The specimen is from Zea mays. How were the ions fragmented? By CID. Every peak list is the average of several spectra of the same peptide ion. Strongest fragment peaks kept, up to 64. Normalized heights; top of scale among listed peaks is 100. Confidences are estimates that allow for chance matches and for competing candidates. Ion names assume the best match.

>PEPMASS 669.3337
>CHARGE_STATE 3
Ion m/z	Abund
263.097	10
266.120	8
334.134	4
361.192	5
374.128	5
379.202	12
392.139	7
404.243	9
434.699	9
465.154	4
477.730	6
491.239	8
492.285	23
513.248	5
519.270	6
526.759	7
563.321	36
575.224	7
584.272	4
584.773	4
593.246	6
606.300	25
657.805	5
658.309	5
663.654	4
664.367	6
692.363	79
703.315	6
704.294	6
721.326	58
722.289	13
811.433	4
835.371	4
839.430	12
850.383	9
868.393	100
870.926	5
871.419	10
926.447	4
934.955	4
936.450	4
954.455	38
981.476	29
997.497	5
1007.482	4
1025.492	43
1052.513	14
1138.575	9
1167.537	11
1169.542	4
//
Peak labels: y3 (404.243), y4 (519.270), y5 (606.300), y6 (721.326), y7 (868.393), y7^2 (434.699), y8 (981.476), y8^2 (491.239), y9 (1052.513), y9^2 (526.759), y10 (1167.537), y10^2 (584.272), y11^2 (657.805), y15^2 (870.926), y16^2 (934.955), b2 (266.120), b3 (379.202), b4 (492.285), b5 (563.321), b6 (692.363), b7 (839.430), b8 (954.455), b8^2 (477.730), b9 (1025.492), b9^2 (513.248), b10 (1138.575), y6-H2O (703.315), y6-NH3 (704.294), y7-H2O (850.383), y16-NH3^2 (926.447), b3-H2O (361.192), b8-H2O (936.450), b9-H2O (1007.482), a6 (664.367), a7 (811.433), a9 (997.497), p-NH3^3 (663.654), int. FD (263.097), int. FDA (334.134), int. EFD-H2O (374.128), int. EFD (392.139), int. FDSD (465.154), y10^2+i (584.773), y11^2+i (658.309), y15^2+i (871.419)
First choice: HQLLAEFDALFDSDKEK - firm
Elemental formula: C90H136N22O30
Theoretical neutral mass: 2004.9793 Da
Bond coverage: 14 of 16
Source protein: Sucrose synthase 1 (SH-1, P04712)
Protein's organism: Zea mays